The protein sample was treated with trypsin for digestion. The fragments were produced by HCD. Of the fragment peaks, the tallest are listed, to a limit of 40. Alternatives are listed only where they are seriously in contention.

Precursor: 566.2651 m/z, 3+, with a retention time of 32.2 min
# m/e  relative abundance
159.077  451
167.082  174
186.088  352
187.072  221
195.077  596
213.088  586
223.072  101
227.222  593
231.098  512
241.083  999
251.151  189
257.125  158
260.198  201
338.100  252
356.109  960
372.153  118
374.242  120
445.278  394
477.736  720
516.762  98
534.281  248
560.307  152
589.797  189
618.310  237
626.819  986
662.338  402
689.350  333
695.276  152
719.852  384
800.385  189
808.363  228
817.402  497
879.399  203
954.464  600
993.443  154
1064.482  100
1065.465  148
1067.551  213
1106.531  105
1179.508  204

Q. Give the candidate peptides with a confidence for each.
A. EEDAGQLHQEDANIK
Estimated probability: 0.99

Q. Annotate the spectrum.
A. y(2)+ (260.198) | y(3)+ (374.242) | y(4)+ (445.278) | y(5)+ (560.307) | y(6)+ (689.350) | y(7)+ (817.402) | y(8)+ (954.464) | y(8)++ (477.736) | y(9)+ (1067.551) | y(9)++ (534.281) | y(11)++ (626.819) | y(12)++ (662.338) | y(13)++ (719.852) | y(7)-NH3+ (800.385) | y(10)-NH3++ (589.797) | y(11)-NH3++ (618.310) | b(2)-H2O+ (241.083) | b(3)-H2O+ (356.109) | a(2)+ (231.098) | int. DA-CO (159.077) | int. GQ (186.088) | int. DA (187.072) | int. LH (251.151) | int. AGQ (257.125) | int. DAGQ (372.153)

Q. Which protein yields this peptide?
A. tRNA (guanine(27)-N(2))-dimethyltransferase (trmt1l, A0A8N7TEL4), residues 6 to 20.

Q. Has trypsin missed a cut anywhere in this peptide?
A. None present.